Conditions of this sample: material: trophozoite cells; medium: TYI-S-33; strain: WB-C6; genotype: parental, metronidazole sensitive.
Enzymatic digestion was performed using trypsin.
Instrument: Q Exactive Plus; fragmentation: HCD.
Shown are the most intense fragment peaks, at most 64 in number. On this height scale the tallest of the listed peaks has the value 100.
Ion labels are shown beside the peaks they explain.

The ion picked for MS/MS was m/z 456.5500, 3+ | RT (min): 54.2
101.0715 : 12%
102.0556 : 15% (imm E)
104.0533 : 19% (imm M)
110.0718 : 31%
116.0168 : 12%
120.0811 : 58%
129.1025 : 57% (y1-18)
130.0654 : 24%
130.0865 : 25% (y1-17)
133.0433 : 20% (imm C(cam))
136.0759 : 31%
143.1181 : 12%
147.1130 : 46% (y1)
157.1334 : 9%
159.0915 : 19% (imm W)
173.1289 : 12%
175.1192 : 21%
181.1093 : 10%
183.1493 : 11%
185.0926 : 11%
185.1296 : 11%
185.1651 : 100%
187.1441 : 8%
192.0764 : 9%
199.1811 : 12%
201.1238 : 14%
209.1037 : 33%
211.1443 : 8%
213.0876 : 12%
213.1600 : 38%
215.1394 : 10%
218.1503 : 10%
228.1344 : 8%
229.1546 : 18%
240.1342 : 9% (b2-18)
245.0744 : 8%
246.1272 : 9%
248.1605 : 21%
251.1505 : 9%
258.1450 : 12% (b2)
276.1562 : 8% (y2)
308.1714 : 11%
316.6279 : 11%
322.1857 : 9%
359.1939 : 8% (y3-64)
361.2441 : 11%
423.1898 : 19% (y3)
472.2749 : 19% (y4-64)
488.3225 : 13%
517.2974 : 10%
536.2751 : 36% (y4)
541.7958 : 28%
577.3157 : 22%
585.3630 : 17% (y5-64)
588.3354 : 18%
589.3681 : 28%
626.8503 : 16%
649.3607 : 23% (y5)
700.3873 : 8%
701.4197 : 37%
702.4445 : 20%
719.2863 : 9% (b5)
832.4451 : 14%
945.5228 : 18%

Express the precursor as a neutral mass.
1366.628 Da, from (m/z − 1.00728) × 3.

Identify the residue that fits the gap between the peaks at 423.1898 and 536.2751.
The observed gap, 113.0853, agrees with the residue mass of leucine or isoleucine (L/I), 113.0841.

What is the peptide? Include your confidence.
KEDWC[Carbamidomethyl]LLM[Oxidation]EK (0.99)

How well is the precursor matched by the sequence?
Error +1.5 ppm vs. calculated m/z 456.5493.

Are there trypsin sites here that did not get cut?
1 in total, after K1.